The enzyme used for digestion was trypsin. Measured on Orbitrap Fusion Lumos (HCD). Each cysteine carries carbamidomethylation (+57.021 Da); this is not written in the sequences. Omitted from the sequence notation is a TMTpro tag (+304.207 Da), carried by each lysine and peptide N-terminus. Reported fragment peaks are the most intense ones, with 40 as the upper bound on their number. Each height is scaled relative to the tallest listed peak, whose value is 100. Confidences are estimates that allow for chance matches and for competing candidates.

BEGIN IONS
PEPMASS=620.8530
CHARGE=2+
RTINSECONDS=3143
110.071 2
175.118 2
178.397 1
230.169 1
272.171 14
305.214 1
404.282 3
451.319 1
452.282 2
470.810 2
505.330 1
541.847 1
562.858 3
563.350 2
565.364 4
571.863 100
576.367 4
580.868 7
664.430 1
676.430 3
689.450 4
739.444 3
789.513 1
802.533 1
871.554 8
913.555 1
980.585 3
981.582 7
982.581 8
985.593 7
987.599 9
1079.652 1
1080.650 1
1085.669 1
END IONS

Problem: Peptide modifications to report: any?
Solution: Yes. Reportable: phosphorylation on S5.

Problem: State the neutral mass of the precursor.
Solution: M = (m/z − 1.00728) × 2 = 1239.691 Da.

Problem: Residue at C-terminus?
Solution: Arginine (R).

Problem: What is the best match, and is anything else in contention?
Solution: VTIAS[+79.9663]LPR [good]

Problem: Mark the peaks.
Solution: y1 at 175.118 | y2 at 272.171 | b1 at 404.282 | b2 at 505.330 | b4 at 689.450 | y7-H3PO4 at 739.444 | b6-H3PO4 at 871.554 | precursor-H3PO4++ at 571.863 | tag ion at 305.214

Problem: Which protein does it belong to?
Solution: Inositol 1,4,5-triphosphate receptor associated 2 (IRAG2, Q12912), residues 374 to 381.

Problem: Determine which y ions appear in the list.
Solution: y1 and y2.

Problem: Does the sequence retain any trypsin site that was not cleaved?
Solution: No site was missed.